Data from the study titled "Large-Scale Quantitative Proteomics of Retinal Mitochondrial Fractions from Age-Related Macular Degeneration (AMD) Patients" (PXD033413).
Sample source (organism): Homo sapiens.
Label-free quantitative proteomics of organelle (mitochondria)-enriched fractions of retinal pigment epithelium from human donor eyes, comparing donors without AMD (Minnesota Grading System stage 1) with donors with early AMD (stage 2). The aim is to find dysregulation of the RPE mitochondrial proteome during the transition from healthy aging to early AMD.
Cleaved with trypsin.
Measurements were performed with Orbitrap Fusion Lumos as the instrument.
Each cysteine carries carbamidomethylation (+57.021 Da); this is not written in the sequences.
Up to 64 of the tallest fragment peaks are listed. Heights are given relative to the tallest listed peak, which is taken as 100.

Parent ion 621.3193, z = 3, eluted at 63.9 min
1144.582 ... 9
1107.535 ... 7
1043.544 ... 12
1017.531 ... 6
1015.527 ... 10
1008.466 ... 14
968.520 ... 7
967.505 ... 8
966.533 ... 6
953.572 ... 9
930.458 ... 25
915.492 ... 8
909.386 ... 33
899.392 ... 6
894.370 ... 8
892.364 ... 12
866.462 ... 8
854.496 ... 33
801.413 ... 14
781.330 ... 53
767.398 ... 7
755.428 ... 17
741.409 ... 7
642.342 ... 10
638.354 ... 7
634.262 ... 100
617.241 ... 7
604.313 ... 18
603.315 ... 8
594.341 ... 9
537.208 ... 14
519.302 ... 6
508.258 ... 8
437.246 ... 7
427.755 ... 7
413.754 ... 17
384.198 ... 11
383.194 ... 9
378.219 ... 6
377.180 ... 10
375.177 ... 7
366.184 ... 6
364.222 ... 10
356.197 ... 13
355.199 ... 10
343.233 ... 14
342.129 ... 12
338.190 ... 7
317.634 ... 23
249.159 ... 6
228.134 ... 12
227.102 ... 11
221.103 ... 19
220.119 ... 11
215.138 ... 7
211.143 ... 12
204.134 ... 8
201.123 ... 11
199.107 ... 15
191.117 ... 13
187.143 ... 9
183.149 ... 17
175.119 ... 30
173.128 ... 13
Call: PISKSEIVVQFPCSDR
Confidence: 0.99
PTMs: only the fixed ones | Calculated monoisotopic mass: 1860.9404 Da | Precursor mass error: -2.3 ppm | Source protein: Retinoid isomerohydrolase (RPE65, Q16518) | Protein's organism: Homo sapiens | Neutral mass: 1860.936 Da | Peptide ends: one end was not made by the enzyme
Marked peaks:
175.119 → y1
377.180 → y3
537.208 → y4
634.262 → y5
317.634 → y5²⁺
781.330 → y6
909.386 → y7
1008.466 → y8
1107.535 → y9
211.143 → b2
642.342 → b6
755.428 → b7
378.219 → b7²⁺
854.496 → b8
427.755 → b8²⁺
953.572 → b9
617.241 → y5-NH3
892.364 → y7-NH3
183.149 → a2
173.128 → int(IS-CO)
201.123 → int(IS)
228.134 → int(VQ)